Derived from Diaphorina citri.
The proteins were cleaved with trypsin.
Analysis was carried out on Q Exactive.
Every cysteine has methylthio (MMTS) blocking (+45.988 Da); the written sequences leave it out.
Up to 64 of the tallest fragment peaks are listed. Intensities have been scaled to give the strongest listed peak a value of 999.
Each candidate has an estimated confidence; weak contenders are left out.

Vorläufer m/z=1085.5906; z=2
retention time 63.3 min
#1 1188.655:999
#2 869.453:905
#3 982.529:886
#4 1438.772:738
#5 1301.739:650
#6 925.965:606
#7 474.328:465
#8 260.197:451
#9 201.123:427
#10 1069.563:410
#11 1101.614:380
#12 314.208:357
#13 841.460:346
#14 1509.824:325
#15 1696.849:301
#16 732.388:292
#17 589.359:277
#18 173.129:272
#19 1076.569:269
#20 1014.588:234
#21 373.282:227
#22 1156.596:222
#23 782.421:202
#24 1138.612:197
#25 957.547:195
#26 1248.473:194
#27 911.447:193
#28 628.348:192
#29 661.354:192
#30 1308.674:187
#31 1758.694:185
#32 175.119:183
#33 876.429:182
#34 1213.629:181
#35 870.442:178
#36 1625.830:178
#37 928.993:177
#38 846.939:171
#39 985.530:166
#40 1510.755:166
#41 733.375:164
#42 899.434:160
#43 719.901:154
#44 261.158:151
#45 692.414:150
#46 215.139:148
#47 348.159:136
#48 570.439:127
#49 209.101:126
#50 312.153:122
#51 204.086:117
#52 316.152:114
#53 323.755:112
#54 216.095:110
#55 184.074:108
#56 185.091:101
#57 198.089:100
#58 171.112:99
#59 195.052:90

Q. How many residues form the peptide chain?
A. Length: 21 residues.

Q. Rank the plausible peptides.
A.
1. SLIFEAAHISSGPATVDTLIK, probability 0.99

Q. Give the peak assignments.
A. 260.20 y2; 373.28 y3; 474.33 y4; 589.36 y5; 957.55 y9; 1014.59 y10; 1101.61 y11; 1188.66 y12; 1301.74 y13; 1438.77 y14; 719.90 y14^2; 1509.82 y15; 928.99 y18^2; 985.53 y19^2; 201.12 b2; 314.21 b3; 661.35 b6; 732.39 b7; 869.45 b8; 982.53 b9; 1069.56 b10; 1156.60 b11; 1213.63 b12; 1696.85 b17; 846.94 y17-NH3^2; 782.42 b16-H2O^2; 173.13 a2; 841.46 a8; 1076.57 p-H2O^2; 209.10 internal-AH; 215.14 internal-TL; 261.16 internal-IF; 316.15 internal-TVD